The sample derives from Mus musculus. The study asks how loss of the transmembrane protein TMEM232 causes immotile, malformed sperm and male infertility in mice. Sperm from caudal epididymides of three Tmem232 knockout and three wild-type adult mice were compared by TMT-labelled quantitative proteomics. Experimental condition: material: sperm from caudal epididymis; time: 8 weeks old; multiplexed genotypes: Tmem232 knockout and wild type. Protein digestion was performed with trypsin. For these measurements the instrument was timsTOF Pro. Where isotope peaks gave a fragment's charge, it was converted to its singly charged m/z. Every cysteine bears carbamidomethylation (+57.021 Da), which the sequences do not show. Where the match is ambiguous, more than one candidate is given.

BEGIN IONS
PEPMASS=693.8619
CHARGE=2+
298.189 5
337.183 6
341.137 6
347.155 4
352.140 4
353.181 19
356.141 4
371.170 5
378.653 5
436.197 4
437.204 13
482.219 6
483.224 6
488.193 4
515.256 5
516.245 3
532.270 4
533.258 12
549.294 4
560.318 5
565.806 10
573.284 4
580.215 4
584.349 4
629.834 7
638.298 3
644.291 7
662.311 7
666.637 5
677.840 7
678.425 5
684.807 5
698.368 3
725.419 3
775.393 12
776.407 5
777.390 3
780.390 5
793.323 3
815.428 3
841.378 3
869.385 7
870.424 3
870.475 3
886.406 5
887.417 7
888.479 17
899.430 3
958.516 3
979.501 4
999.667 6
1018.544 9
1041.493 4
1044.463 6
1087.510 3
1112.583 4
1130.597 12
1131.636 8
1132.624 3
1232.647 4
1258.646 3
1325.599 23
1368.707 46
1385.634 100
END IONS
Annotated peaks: 533.258 is y4 | 662.311 is y5 | 775.393 is y6 | 888.479 is y7 | 1130.597 is y9 | 565.806 is y9^2 | 1258.646 is y10 | 629.834 is y10^2 | 725.419 is b6 | 515.256 is y4-H2O | 516.245 is y4-NH3 | 644.291 is y5-H2O | 870.475 is y7-H2O | 1112.583 is y9-H2O | 353.181 is b3-NH3 | 482.219 is b4-NH3
Leading candidate: QQLELLEDDKR
Confidence in the match: 99%
Chemical formula: C58H99N17O22
Calculated mass: 1385.7151 Da
Error: -4.2 ppm
From protein: Shootin-1 (Shtn1, Q8K2Q9)
Position in protein: 308-318
Protein's organism: Mus musculus
Precursor neutral mass: 1385.709 Da
Residues the ladder does not order: L3-E4, D8-R11